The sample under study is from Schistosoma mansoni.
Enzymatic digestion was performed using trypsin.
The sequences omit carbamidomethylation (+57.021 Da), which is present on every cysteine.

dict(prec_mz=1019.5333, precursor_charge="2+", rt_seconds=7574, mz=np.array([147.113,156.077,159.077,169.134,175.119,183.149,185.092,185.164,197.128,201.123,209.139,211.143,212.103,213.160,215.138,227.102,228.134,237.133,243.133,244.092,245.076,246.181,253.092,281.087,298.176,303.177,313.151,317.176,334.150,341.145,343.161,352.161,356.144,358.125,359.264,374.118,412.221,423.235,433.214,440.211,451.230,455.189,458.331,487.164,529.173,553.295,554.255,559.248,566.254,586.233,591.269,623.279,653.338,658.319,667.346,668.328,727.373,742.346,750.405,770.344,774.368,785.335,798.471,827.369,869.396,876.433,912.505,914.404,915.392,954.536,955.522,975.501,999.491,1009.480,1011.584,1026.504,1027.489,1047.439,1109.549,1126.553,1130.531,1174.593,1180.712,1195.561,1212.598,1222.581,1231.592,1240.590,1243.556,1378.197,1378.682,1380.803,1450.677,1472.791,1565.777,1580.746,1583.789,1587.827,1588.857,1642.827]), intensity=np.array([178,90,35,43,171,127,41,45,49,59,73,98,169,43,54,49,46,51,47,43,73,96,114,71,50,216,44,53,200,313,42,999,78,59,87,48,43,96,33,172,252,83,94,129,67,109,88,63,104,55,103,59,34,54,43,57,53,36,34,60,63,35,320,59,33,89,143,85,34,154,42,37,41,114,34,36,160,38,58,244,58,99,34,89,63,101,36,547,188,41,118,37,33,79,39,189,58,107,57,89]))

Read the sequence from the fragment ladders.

Precursor m/z 1019.5333 at 2+ works out to 2037.052 Da neutral mass.

y ladder (C-terminus first), start = water + proton (19.018):
y1 147.113: +128.095 = K
y2 246.181: +99.068 = V
y3 359.264: +113.083 = L/I
y4 458.331: +99.067 = V
y ion 798.471: +340.140 = a gap of unknown composition
y ion 912.505: +114.034 = N
y ion 1011.584: +99.079 = V
y ion 1587.827: +576.243 = a gap of unknown composition
Last y -> MH+ (whole peptide): 450.23 = a gap of unknown composition

b ions: N-terminus first, starting mass one proton (1.007):
b ion 352.161: +351.154 = a gap of unknown composition
b ion 451.230: +99.069 = V
b ion 566.254: +115.024 = maybe D
b ion 623.279: +57.025 = G
b ion 770.344: +147.065 = F
b ion 827.369: +57.025 = G
b ion 914.404: +87.035 = S
b ion 1027.489: +113.085 = L/I
b ion 1126.553: +99.064 = V
b ion 1240.590: +114.037 = N
b ion 1580.746: +340.156 = a gap of unknown composition

Sequence with mass gaps: (351.154 Da)V(115.024 Da)GFGSLVN(340.156 Da)VLVK. I and L are not distinguished.

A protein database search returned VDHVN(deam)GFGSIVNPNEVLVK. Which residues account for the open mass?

351.154: VDH, 351.154 by calculation
115.024: N(deam), 115.027 by calculation
340.156: PNE, 340.138 by calculation
Calculated mass 2037.053 Da; observed 2037.052 Da.

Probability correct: 0.99
Assigned peaks: 147.113 y1, 185.164 internal IV-CO, 201.123 internal SI, 209.139 internal HV-CO, 212.103 internal NP, 213.160 internal IV, 237.133 internal HV, 244.092 internal NE, 246.181 y2, 253.092 internal DH, 334.150 b3-H2O, 341.145 internal PNE, 343.161 internal NEV, 352.161 b3, 359.264 y3, 423.235 a4, 433.214 b4-H2O, 440.211 internal PNEV, 451.230 b4, 455.189 internal NPNE, 458.331 y4, 553.295 internal PNEVL, 566.254 b5, 623.279 b6, 742.346 a7, 770.344 b7, 798.471 y7, 827.369 b8, 912.505 y8, 914.404 b9, 999.491 a10, 1009.480 b10-H2O, 1011.584 y9, 1027.489 b10, 1126.553 b11, 1212.598 a12, 1222.581 b12-H2O, 1240.590 b12, 1472.791 y14, 1580.746 b15, 1587.827 y15